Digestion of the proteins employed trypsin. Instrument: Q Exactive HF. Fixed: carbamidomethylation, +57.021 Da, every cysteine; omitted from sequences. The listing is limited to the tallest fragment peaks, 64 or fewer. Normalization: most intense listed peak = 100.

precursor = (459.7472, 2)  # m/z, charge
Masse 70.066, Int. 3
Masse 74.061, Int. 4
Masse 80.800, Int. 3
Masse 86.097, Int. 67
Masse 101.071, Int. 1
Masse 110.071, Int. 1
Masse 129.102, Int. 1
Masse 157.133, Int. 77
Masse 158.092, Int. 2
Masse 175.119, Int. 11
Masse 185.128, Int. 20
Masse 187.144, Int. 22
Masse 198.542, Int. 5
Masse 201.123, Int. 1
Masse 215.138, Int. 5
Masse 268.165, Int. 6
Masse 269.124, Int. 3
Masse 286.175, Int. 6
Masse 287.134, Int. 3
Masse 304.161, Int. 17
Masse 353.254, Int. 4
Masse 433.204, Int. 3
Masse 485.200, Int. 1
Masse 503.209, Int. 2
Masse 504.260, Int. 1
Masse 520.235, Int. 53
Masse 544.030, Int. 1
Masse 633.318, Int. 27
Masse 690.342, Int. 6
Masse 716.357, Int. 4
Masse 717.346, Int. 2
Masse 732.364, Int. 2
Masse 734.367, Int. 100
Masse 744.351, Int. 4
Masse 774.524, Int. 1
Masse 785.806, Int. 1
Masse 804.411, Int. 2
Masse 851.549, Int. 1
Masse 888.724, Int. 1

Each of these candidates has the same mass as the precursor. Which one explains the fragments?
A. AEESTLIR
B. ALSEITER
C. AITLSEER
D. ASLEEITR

Option C, AITLSEER. How many b and y ions match? 1 for A, 4 for B, 8 for C and 1 for D.

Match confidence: near certain, 99%
Annotated peaks:
- 74.061: Imm-T
- 86.097: Imm-L/I
- 157.133: a2
- 158.092: y1-NH3
- 175.119: y1
- 185.128: b2
- 187.144: internal-IT-CO
- 201.123: internal-LS
- 215.138: internal-IT
- 268.165: b3-H2O
- 286.175: b3
- 287.134: y2-NH3
- 304.161: y2
- 433.204: y3
- 503.209: y4-NH3
- 520.235: y4
- 633.318: y5
- 716.357: y6-H2O
- 717.346: y6-NH3
- 734.367: y6